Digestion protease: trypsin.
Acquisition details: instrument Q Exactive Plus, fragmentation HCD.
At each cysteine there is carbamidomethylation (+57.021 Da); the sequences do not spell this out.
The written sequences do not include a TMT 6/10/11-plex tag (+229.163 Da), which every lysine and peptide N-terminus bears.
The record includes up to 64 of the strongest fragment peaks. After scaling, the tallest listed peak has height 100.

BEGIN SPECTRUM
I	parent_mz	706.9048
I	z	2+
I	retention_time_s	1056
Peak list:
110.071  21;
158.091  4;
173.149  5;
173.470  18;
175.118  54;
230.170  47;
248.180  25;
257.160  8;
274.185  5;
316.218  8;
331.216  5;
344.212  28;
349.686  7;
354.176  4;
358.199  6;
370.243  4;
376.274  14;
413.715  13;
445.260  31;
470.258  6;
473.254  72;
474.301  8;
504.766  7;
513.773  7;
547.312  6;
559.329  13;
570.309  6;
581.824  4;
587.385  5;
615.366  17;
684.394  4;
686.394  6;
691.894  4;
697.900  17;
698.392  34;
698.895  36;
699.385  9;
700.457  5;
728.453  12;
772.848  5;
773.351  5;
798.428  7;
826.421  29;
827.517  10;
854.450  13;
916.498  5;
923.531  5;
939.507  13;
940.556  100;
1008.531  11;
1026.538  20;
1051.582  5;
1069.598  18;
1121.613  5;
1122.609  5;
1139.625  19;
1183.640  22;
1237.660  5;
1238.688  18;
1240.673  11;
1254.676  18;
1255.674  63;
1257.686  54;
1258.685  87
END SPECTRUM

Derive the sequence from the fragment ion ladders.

The precursor sits at m/z 706.9048 with charge 2+, so the neutral mass is 1411.795 Da.

The y series is read from the C-terminus and starts from water plus a proton (19.018):
y1 175.118: +156.100 = R
y2 274.185: +99.067 = V
y4 474.301: +200.116 = a mass that would fit L/I + S, or T + V
y5 587.385: +113.084 = L/I
y(n) 940.556: +353.171 = an unread stretch
y(n) 1069.598: +129.042 = E
From the end of the y ladder to the whole peptide (MH+): 343.20 = N with the terminal +229.16

For the b series, read from the N-terminus and start from a proton (1.007):
b1 344.212: +343.205 = N with the terminal +229.16
b2 473.254: +129.042 = E
b3 570.309: +97.055 = P
b5 826.421: +256.112 = perhaps Q + Q
b6 939.507: +113.086 = L/I
b7 1026.538: +87.031 = S
b8 1139.625: +113.087 = L/I
b9 1238.688: +99.063 = V
Delta (MH+ - H2O - last b): 156.10 = R

The steps fix NEP[gap 256.112]LSLVR, where a mass stands for residues that they leave open. Each L may be isoleucine.

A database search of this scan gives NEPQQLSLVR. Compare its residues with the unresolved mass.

256.112 = QQ (calculated 256.117)
The peptide's calculated mass is 1411.799 Da.

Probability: 0.99
Interpreted peaks:
  175.12 y1
  274.19 y2
  474.30 y4
  587.39 y5
  940.56 y8
  1069.60 y9
  344.21 b1
  473.25 b2
  570.31 b3
  826.42 b5
  939.51 b6
  1026.54 b7
  1139.63 b8
  1238.69 b9
  158.09 y1-NH3
  257.16 y2-NH3
  370.24 y3-NH3
  923.53 y8-NH3
  1051.58 y9-H2O
  1008.53 b7-H2O
  1121.61 b8-H2O
  316.22 a1
  445.26 a2
  798.43 a5
  697.90 p-H2O++
  698.39 p-NH3++
  354.18 internal PQQ
  230.17 tag ion
  698.90 p-NH3++ iso1
  1122.61 b8-H2O iso1